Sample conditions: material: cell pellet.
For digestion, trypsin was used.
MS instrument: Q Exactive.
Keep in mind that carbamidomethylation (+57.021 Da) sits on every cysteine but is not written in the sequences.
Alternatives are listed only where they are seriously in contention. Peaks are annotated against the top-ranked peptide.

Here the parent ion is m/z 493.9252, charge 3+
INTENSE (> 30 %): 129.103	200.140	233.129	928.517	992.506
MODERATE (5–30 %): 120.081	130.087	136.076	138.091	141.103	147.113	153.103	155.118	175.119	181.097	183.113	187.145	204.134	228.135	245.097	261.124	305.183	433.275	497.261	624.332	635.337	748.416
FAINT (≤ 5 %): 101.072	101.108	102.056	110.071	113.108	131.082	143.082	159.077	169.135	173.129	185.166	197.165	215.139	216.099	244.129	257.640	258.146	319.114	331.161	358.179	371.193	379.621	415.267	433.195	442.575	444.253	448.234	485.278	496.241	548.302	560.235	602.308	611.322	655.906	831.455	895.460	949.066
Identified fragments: 147.113: y(1), 204.134: y(2), 305.183: y(3), 433.275: y(4), 548.302: y(5), 635.337: y(6), 748.416: y(7), 895.460: y(8), 448.234: y(8)²⁺, 992.506: y(9), 228.135: b(2), 129.103: y(1)-H2O, 130.087: y(1)-NH3, 415.267: y(4)-H2O, 831.455: y(8)-CH4SO, 928.517: y(9)-CH4SO, 200.140: a(2), 131.082: internal TG-CO, 159.077: internal TG, 233.129: internal PY-CO, 244.129: internal DK, 245.097: internal PM(+15.99), 261.124: internal PY, 331.161: internal SDK, 358.179: internal PYP, 101.108: Imm-K, 136.076: Imm-Y
Possible peptides:
* NLPYPM(+15.99)ISDKTGK	99%
Cleavages seen: 10 of 12; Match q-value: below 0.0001; Observed mass: 1478.754 Da; Residues the ladder does not order: N1-L2, P3-Y4